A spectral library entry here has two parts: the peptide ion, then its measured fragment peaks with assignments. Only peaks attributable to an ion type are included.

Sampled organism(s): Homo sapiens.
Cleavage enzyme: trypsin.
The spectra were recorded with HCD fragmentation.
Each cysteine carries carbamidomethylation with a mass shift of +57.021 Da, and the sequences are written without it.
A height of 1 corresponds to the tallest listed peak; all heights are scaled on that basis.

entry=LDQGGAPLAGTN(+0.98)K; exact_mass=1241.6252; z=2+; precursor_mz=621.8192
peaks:
701.383|1.00 [y7]
886.463|0.62 [y10]
491.246|0.42 [y5]
420.209|0.32 [y4]
829.441|0.25 [y9]
129.102|0.22 [y1-H2O]
147.113|0.20 [y1]
183.150|0.17 [internal-PL-CO]
498.760|0.17 [y11-H2O^2+]
351.195|0.16 [y7^2+]
201.124|0.16 [a2]
229.118|0.15 [b2]
772.421|0.12 [y8]
683.374|0.11 [y7-H2O]
555.277|0.11 [internal-PLAGTN(+0.98)]
130.086|0.11 [y1-NH3]
262.140|0.10 [y2]
997.501|0.10 [y11-NH3]
604.330|0.09 [y6]
244.093|0.09 [internal-DQ]
363.188|0.09 [y3]
357.177|0.08 [b3]
282.181|0.08 [internal-APL]
211.145|0.07 [internal-PL]
1129.550|0.06 [y12]
226.119|0.06 [internal-GAP]
402.198|0.06 [y4-H2O]
440.251|0.06 [internal-PLAGT]
301.115|0.06 [internal-DQG]
186.087|0.06 [internal-QG]
473.236|0.05 [y5-H2O]
129.066|0.04 [internal-GA]
868.455|0.04 [y10-H2O]
414.199|0.04 [b4]
Estimated confidence: 0.99

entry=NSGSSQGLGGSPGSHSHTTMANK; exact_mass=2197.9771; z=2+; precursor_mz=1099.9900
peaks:
1267.584|1.00 [y12]
1091.486|0.67 [prec-NH3^2+]
1468.658|0.66 [y15]
1090.990|0.44 [prec-H2O^2+]
889.418|0.33 [y8]
261.156|0.26 [y2]
332.192|0.26 [y3]
564.281|0.24 [y5]
802.385|0.23 [y7]
1411.637|0.22 [y14]
1638.760|0.22 [y17]
665.330|0.19 [y6]
202.082|0.17 [b2]
1026.479|0.16 [y9]
463.234|0.15 [y4]
819.885|0.15 [y17^2+]
1354.615|0.14 [y13]
914.397|0.14 [b11-H2O]
1250.567|0.13 [y12-NH3]
601.221|0.13 [b7-NH3]
1249.573|0.13 [y12-H2O]
346.136|0.12 [b4]
1018.429|0.12 [b22-NH3^2+]
714.308|0.12 [b8-NH3]
999.459|0.12 [y21^2+]
932.406|0.11 [b11]
970.951|0.11 [y20^2+]
713.320|0.11 [b8-H2O]
731.330|0.11 [b8]
1042.974|0.11 [y22^2+]
129.102|0.11 [y1-H2O]
969.918|0.11 [b21^2+]
1450.644|0.10 [y15-H2O]
1113.519|0.09 [y10]
1581.746|0.08 [y16]
415.158|0.08 [b5-H2O]
561.228|0.06 [b6]
147.113|0.06 [y1]
703.335|0.06 [a8]
1451.629|0.06 [y15-NH3]
1310.580|0.06 [b15]
990.450|0.05 [y21-H2O^2+]
860.371|0.05 [b19-NH3^2+]
770.343|0.05 [b9-H2O]
Estimated confidence: 0.90

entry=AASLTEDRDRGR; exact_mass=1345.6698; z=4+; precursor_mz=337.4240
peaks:
173.128|1.00 [internal-SL-CO]
115.087|0.64 [a2]
494.234|0.49 [y8-NH3^2+]
402.205|0.36 [y10^3+]
493.741|0.25 [y8-H2O^2+]
143.081|0.21 [b2]
502.746|0.18 [y8^2+]
194.624|0.17 [y3^2+]
373.195|0.16 [y9^3+]
175.119|0.15 [y1]
330.188|0.15 [y5^2+]
220.461|0.14 [y5^3+]
232.140|0.13 [y2]
335.500|0.12 [y8^3+]
550.777|0.12 [y9-NH3^2+]
594.293|0.12 [y10-NH3^2+]
443.709|0.12 [y7-NH3^2+]
321.673|0.11 [y5-NH3^2+]
201.123|0.11 [internal-SL]
379.188|0.10 [y6-NH3^2+]
157.108|0.10 [y1-H2O]
425.884|0.10 [y11^3+]
112.087|0.09 [imm(R-NH3)]
258.803|0.09 [y6^3+]
388.241|0.09 [y3]
131.081|0.08 [internal-AS-CO]
321.182|0.08 [y5-H2O^2+]
252.137|0.07 [y4^2+]
593.799|0.07 [y10-H2O^2+]
550.283|0.07 [y9-H2O^2+]
159.076|0.06 [internal-AS]
231.097|0.06 [internal-TE]
203.102|0.05 [internal-TE-CO]
371.215|0.05 [y3-NH3]
486.242|0.05 [y4-NH3]
Estimated confidence: 0.99

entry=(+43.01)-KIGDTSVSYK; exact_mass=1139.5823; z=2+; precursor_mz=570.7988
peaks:
129.102|1.00 [y1-H2O]
84.082|0.42 [imm(K-NH3)]
147.113|0.32 [y1]
856.404|0.25 [y8]
86.097|0.25 [imm(L/I)]
397.208|0.22 [y3]
130.086|0.22 [y1-NH3]
136.076|0.22 [imm(Y)]
562.285|0.16 [prec-NH3^2+]
310.176|0.13 [y2]
684.356|0.11 [y6]
969.487|0.10 [y9]
799.383|0.06 [y7]
172.108|0.06 [b1]
285.192|0.05 [b2]
440.213|0.05 [b4-NH3]
496.277|0.05 [y4]
267.181|0.04 [b2-H2O]
583.309|0.04 [y5]
268.164|0.04 [b2-NH3]
257.197|0.04 [a2]
838.400|0.03 [y8-H2O]
101.108|0.03 [imm(K)]
325.188|0.03 [b3-NH3]
292.167|0.02 [y2-H2O]
379.198|0.02 [y3-H2O]
628.293|0.02 [b6-NH3]
541.263|0.02 [b5-NH3]
Estimated confidence: 0.99

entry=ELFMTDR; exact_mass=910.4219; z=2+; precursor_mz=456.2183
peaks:
120.081|1.00 [imm(F)]
391.194|0.76 [y3]
522.235|0.69 [y4]
175.119|0.56 [y1]
669.304|0.55 [y5]
215.139|0.47 [a2]
251.122|0.14 [internal-FM-CO]
372.192|0.11 [b3-H2O]
504.224|0.11 [y4-H2O]
290.145|0.11 [y2]
243.134|0.09 [b2]
225.124|0.07 [b2-H2O]
217.081|0.05 [internal-TD]
374.169|0.05 [y3-NH3]
273.119|0.05 [y2-NH3]
158.093|0.05 [y1-NH3]
279.117|0.05 [internal-FM]
652.279|0.02 [y5-NH3]
348.121|0.01 [internal-MTD]
373.187|0.01 [y3-H2O]
380.163|0.01 [internal-FMT]
Estimated confidence: 0.99